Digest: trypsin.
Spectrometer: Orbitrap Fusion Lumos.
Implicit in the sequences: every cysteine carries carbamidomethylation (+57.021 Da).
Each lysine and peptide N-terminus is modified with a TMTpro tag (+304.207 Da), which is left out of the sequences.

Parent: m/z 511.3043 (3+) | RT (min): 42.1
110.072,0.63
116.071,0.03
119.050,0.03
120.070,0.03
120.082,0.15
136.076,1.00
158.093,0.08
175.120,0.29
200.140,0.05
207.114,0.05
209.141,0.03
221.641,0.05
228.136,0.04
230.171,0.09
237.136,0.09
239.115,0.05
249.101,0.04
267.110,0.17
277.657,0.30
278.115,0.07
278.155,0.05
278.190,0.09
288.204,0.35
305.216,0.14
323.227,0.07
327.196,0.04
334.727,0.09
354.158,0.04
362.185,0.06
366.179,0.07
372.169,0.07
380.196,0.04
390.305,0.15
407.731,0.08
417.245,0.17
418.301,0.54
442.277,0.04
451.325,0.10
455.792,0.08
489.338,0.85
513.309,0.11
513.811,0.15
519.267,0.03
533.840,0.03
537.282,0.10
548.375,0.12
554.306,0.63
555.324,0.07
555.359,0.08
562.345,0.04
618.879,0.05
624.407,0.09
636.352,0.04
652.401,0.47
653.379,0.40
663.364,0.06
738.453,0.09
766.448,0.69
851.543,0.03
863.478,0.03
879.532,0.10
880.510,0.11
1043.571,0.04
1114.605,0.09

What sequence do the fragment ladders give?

With m/z 511.3043 and charge 3+, the precursor has a neutral mass of 1530.891 Da.

y ions: C-terminus first, starting mass water plus a proton (19.018):
y1 175.120: +156.102 = R
y2 288.204: +113.084 = L/I
y3 417.245: +129.041 = E
y4 554.306: +137.061 = H
y5 653.379: +99.073 = V
y7 880.510: +227.131 = a gap consistent with A + R, or L/I + N, or Q + V
y8 1043.571: +163.061 = Y
y9 1114.605: +71.034 = A
The last y ion falls 417.29 short of MH+, which corresponds to L/I with the terminal +304.21

b ions: N-terminus first, starting mass one proton (1.007):
b1 418.301: +417.294 = L/I with the terminal +304.21
b2 489.338: +71.037 = A
b3 652.401: +163.063 = Y
b4 766.448: +114.047 = N
b5 879.532: +113.084 = L/I

This spectrum was matched to IAYNLVHELR, which has a computed mass of 1530.884 Da. The ladders do not distinguish L from I.

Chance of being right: 0.99
Identified fragments: 136.076 is Y immonium, 489.338 is b2, 766.448 is b4, 554.306 is y4, 110.072 is H immonium, 418.301 is b1, 652.401 is b3, 653.379 is y5, 288.204 is y2, 277.657 is y4(2+), 175.120 is y1, 417.245 is y3, 267.110 is int(HE), 390.305 is a1, 305.216 is cleaved tag, 880.510 is y7, 537.282 is y4-NH3, 879.532 is b5, 1114.605 is y9, 624.407 is a3, 237.136 is int(VH), 738.453 is a4, 158.093 is y1-NH3, 366.179 is int(VHE), 278.115 is int(YN), 362.185 is int(HEL-H2O), 200.140 is int(NL-CO), 239.115 is int(HE-CO), 327.196 is y5(2+), 228.136 is int(NL), 380.196 is int(HEL), 1043.571 is y8, 249.101 is int(HE-H2O), 636.352 is y5-NH3, 209.141 is int(VH-CO), 863.478 is y7-NH3